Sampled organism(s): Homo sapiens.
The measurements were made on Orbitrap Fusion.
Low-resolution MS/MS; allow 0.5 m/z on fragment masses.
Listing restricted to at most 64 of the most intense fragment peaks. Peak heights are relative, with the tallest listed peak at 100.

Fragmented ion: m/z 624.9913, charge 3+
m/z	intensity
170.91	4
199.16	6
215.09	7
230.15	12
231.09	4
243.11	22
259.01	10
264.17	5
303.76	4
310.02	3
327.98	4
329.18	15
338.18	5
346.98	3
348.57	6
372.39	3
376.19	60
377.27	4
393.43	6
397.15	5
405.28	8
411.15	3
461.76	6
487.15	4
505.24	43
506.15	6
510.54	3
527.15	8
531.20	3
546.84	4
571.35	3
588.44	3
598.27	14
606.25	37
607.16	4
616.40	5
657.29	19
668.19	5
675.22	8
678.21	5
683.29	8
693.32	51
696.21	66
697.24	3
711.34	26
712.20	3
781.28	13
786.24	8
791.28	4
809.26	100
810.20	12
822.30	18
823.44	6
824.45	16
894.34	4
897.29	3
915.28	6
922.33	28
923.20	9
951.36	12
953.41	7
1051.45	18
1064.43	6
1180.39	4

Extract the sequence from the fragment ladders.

For the precursor at m/z 624.9913 in charge state 3+, the neutral mass is 1871.952 Da.

The y series is read from the C-terminus and starts from water plus a proton (19.018):
y1 376.19: +357.17 = K(+229.16)
y2 505.24: +129.05 = E
y3 606.25: +101.01 = T
y4 693.32: +87.07 = S
y5 822.30: +128.98 = E
y6 951.36: +129.06 = E
y7 1064.43: +113.07 = L/I
Step from the last y ion to MH+: 808.53 = a gap (residues unknown)

b series, reading in from the N-terminus, initial value a proton (1.007):
b(n) 397.15: +396.14 = a gap (residues unknown)
b(n) 696.21: +299.06 = maybe L/I + W; order not shown
b(n) 809.26: +113.05 = L/I
b(n) 922.33: +113.07 = L/I
b(n) 1051.45: +129.12 = E
b(n) 1180.39: +128.94 = E

These singly charged ions give only part of the sequence: [396.14 Da][299.06 Da]LLEESTEK(tmt). Any L could be I.

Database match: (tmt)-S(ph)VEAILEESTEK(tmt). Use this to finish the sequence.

(tmt)-S(ph) accounts for the 396.14 gap (calc. 396.161).
VEA accounts for the 299.06 gap (calc. 299.148).
The whole peptide comes to 1871.953 Da, against 1871.952 measured.

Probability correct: 99%
Fragment ions:
y1	376.19
y2	505.24
y3	606.25
y3^2	303.76
y4	693.32
y5	822.30
y6	951.36
y7	1064.43
b1	397.15
b4	696.21
b5	809.26
b6	922.33
b6^2	461.76
b7	1051.45
b8	1180.39
y2-18	487.15
y4-18	675.22
b3-98	527.15
b4-98	598.27
b4-18	678.21
b5-98	711.34
b5-18	791.28
b6-98	824.45
b7-98	953.41
a4	668.19
a5	781.28
y1 isotope	377.27
y2 isotope	506.15
b4 isotope	697.24
b5-98 isotope	712.20
b5 isotope	810.20
y5 isotope	823.44
b6 isotope	923.20